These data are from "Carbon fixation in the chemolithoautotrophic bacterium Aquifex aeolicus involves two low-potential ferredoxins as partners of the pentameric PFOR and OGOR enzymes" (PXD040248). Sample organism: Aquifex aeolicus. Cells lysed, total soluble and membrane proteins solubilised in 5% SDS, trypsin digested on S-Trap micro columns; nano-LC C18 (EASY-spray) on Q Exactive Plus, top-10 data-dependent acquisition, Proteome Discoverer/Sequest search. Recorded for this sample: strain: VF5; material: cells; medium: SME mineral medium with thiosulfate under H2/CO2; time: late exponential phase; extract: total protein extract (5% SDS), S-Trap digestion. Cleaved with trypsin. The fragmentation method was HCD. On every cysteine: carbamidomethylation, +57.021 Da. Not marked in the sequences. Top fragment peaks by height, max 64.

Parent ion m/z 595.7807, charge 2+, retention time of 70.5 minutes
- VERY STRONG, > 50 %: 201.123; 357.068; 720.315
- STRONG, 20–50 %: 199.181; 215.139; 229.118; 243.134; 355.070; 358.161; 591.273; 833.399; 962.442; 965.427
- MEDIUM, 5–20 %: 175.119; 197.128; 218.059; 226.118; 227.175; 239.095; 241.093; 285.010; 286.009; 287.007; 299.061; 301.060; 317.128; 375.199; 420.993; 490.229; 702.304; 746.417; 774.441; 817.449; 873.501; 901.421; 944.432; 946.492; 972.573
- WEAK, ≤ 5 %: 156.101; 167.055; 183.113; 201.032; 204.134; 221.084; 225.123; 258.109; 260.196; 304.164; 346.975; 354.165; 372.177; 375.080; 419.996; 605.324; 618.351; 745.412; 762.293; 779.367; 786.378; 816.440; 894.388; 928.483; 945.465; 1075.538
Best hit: DIEIETDAER - 99%
Chemical formula: C48H79N13O22
Calculated monoisotopic mass: 1189.5463 Da
Precursor error: +0.5 ppm
Matched intensity: 52%
Protein's organism: Aquifex aeolicus
Neutral mass: 1189.547 Da
Cleavage: one end was not made by the enzyme
Peak assignments: {"y1+": 175.12, "a2+": 201.12, "internal-IE-CO": 215.14, "internal-IE-H2O": 225.12, "b2+": 229.12, "internal-IE": 243.13, "y2+": 304.16, "internal-EIE-H2O": 354.17, "b3+": 358.16, "internal-EIE": 372.18, "y3+": 375.20, "y4+": 490.23, "y5+": 591.27, "y6-H2O+": 702.30, "y6+": 720.32, "y7+": 833.40, "y8-H2O+": 944.43, "y8+": 962.44}